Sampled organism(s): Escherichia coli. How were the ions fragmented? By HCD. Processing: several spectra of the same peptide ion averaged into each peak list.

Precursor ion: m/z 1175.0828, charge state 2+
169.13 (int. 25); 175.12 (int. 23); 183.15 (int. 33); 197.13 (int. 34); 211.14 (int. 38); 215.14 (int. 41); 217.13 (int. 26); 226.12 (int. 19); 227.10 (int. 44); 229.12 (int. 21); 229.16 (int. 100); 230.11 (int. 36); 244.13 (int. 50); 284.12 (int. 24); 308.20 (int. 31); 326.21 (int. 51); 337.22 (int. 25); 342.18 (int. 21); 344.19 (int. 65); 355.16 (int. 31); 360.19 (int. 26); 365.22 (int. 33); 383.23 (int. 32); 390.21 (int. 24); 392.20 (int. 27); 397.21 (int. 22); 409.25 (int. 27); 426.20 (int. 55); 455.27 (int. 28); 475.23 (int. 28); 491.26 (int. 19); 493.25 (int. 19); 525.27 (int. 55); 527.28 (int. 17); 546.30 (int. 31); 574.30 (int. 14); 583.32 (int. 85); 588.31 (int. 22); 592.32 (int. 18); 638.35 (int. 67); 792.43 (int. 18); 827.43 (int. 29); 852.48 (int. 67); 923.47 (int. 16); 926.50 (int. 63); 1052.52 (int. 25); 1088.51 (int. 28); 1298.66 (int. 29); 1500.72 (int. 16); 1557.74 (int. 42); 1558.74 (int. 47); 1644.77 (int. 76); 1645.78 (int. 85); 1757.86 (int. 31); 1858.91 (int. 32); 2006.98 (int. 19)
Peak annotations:
- 175.12: y1 +R
- 390.21: y4 +GAS
- 546.30: y6 +GV
- 923.47: y9 +MFV
- 1052.52: y10 +E
- 1298.66: y12 +FV
- 1500.72: y14 +SD
- 1644.77: y16 +SG
- 1757.86: y17 +I
- 1858.91: y18 +T
- 197.13: b2 +VP
- 491.26: b4 +FF
- 592.32: b5 +T
- 792.43: b7 +IS
- 1557.74: b14
- 574.30: b5-H2O
- 169.13: a2
- 392.20: int(PFF)
- 493.25: int(PFFT)
- 1558.74: b14 isotope
- 1645.78: y16 isotope
Best hit: VPFFTISGSDFVEMFVGVGASR [99%]
Molecular formula: C109H161N25O31S
Calculated monoisotopic mass: 2348.1511 Da
Cleavages seen: 13 of 21
Protein match: ATP-dependent zinc metalloprotease FtsH (ftsH, P0AAI3)
Position in protein: 211-232
Stretches of unproven order: V1-P2, S9-D10, F11-V12, F15-V16, G17-V18, G19-S21